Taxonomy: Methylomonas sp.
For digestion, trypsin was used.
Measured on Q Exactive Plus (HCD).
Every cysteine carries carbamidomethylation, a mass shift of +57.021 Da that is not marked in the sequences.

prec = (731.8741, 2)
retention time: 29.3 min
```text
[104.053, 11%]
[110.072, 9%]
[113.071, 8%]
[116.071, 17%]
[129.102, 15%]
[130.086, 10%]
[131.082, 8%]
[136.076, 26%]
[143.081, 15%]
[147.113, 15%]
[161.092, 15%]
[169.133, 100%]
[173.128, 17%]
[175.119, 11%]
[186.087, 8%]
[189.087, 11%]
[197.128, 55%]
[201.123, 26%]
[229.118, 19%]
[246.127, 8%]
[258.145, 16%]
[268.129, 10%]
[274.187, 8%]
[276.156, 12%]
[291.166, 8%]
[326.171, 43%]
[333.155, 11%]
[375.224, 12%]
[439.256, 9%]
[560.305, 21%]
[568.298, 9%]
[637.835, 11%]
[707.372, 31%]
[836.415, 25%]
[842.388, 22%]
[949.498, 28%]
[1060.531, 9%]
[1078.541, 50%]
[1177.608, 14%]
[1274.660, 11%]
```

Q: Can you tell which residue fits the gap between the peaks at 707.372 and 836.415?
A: The gap is 129.043, which matches glutamate (E), residue mass 129.043.

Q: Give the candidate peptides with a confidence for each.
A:
#1 STPVELEFGQVEK - 99%

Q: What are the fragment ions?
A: 147.11 is y1, 276.16 is y2, 375.22 is y3, 560.31 is y5, 707.37 is y6, 836.42 is y7, 949.50 is y8, 1078.54 is y9, 1177.61 is y10, 1274.66 is y11, 637.84 is y11++, 189.09 is b2, 129.10 is y1-H2O, 130.09 is y1-NH3, 1060.53 is y9-H2O, 268.13 is b3-H2O, 161.09 is a2, 258.15 is a3, 326.17 is int(PVE), 333.16 is int(FGQ), 439.26 is int(PVEL), 568.30 is int(PVELE)